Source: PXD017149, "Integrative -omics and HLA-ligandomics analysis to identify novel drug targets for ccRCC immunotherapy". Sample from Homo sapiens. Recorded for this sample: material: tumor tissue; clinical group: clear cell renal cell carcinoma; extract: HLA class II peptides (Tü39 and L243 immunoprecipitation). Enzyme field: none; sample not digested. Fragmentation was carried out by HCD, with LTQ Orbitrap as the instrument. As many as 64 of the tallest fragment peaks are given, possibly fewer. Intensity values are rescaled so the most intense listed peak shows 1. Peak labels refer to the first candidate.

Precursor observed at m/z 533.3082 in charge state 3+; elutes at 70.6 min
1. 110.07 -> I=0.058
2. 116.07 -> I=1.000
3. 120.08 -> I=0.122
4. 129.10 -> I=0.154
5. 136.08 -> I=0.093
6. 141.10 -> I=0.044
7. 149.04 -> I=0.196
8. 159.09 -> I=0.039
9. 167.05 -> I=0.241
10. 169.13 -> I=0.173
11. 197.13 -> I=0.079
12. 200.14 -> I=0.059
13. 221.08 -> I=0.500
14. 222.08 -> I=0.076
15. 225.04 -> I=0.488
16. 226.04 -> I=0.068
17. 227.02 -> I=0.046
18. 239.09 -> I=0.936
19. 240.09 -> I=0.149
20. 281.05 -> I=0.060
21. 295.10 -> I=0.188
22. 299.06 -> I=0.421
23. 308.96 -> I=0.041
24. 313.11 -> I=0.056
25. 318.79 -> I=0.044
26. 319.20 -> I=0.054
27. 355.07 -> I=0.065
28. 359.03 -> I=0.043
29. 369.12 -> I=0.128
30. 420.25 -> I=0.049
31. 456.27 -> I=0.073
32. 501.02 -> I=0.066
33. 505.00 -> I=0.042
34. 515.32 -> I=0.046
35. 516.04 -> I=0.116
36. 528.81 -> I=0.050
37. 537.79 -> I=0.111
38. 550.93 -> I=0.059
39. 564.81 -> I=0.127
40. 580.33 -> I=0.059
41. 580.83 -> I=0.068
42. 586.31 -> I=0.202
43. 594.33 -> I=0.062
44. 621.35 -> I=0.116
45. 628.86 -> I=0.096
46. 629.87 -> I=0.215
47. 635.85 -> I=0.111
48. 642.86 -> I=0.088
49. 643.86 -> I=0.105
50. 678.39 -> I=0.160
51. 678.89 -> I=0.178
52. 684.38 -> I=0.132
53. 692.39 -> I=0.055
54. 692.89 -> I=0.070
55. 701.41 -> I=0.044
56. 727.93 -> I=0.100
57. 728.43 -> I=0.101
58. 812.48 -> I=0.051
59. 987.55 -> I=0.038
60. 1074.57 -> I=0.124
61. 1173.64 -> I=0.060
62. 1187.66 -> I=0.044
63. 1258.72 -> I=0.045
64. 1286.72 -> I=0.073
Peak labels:
- y1, 116.07
- b3, 456.27
- b5, 684.38
- b6, 812.48
- b8, 1074.57
- b8++, 537.79
- b9, 1187.66
- b9++, 594.33
- b10, 1286.72
- b10++, 643.86
- b11++, 692.39
- y2-H2O, 197.13
- y6-H2O, 621.35
- a10, 1258.72
- F immonium, 120.08
- W immonium, 159.09
- b11++ isotope, 692.89
Proposed peptide: IWRVEKFDLVPVP
Match confidence: 99%
Lower-ranked matches: none in contention
Modifications: none; Elemental formula: C78H120N18O18; Precursor error: -0.0 ppm; Intensity explained: 26%; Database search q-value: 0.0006; Residues whose order the peaks leave open: I1-R3, V4-E5, F7-D8